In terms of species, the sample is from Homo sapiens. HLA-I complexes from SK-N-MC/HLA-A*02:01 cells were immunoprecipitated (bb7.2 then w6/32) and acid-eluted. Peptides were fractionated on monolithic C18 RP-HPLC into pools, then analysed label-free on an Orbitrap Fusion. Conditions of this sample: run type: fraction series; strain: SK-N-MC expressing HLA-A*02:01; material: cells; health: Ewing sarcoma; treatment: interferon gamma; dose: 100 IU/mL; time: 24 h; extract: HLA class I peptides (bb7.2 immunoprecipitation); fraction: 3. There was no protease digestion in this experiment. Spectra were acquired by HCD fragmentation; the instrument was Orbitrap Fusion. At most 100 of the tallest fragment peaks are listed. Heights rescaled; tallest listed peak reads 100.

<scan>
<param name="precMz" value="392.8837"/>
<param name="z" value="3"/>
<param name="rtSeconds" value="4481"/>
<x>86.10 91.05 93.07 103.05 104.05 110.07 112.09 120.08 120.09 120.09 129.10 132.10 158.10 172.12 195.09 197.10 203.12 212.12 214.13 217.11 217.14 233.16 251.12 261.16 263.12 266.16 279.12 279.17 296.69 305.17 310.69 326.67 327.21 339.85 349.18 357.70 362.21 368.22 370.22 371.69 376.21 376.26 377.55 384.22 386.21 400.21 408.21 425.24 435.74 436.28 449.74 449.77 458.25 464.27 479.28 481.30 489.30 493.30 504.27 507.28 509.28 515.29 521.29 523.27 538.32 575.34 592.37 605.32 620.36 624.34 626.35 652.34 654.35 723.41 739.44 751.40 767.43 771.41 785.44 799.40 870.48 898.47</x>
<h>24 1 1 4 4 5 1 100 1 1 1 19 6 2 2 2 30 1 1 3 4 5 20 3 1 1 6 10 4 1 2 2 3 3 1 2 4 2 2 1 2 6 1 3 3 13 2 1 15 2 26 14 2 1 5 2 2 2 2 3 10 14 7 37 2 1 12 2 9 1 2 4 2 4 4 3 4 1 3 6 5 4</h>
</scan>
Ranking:
#1 FMLGRHGVFL, 0.99
Elemental formula: C56H85N15O11S; Calculated mass: 1175.6274 Da; Precursor error: +1.6 ppm; Explained intensity: 62%; Backbone bonds with an ion: 8 of 9; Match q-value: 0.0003; Source protein: 26S proteasome non-ATPase regulatory subunit 2 (PSMD2, Q13200); Neutral mass: 1175.629 Da; Order taken from the database: G4-R5
Interpreted peaks: imm L/I = 86.10 | imm M = 104.05 | imm H = 110.07 | imm R-NH3 = 112.09 | imm F = 120.08 | y1+ = 132.10 | int. HG = 195.09 | int. GR = 214.13 | a2+ = 251.12 | y2-H2O+ = 261.16 | b2+ = 279.12 | y2+ = 279.17 | int. LGR = 327.21 | b6++ = 371.69 | b7++ = 400.21 | int. GRHG = 408.21 | b8++ = 449.74 | y8++ = 449.77 | int. MLGR = 458.25 | int. LGRH = 464.27 | y9++ = 515.29 | b9++ = 523.27 | b5+ = 605.32 | a7+ = 771.41 | y7+ = 785.44 | b7+ = 799.40 | a8+ = 870.48 | b8+ = 898.47